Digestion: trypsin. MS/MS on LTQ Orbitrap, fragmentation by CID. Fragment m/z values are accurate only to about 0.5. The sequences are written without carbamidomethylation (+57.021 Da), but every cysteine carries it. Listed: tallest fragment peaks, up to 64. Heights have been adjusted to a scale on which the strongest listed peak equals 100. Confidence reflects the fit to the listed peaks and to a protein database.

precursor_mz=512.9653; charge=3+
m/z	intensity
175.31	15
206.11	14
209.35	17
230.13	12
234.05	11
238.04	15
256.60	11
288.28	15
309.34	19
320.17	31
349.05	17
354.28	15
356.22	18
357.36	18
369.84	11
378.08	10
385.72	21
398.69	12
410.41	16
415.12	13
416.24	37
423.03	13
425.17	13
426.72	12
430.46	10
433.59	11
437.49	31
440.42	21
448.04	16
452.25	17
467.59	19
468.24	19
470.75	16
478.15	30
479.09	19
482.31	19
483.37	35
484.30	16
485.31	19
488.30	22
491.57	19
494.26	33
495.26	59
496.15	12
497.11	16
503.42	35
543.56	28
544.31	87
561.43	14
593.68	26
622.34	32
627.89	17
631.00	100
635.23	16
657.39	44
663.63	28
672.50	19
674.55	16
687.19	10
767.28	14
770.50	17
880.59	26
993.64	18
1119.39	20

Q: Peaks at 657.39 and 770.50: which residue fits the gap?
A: Measured gap 113.11 versus residue mass 113.08: a match to leucine or isoleucine (L/I).

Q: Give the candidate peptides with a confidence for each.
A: TKVSYSTLLQQLR
Certainty: almost certain, 99%

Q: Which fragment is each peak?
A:
230.13: b(2)
288.28: y(2)
385.72: y(6)(2+)
416.24: y(3) or b(4)
488.30: b(9)-H2O(2+)
544.31: y(4)
561.43: y(9)(2+) or b(10)(2+)
657.39: y(5)
770.50: y(6)
880.59: b(8)
993.64: b(9)

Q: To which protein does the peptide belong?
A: Mannose-specific adhesin, LPXTG-motif cell wall anchor (msa, F9UN23), residues 244 to 256.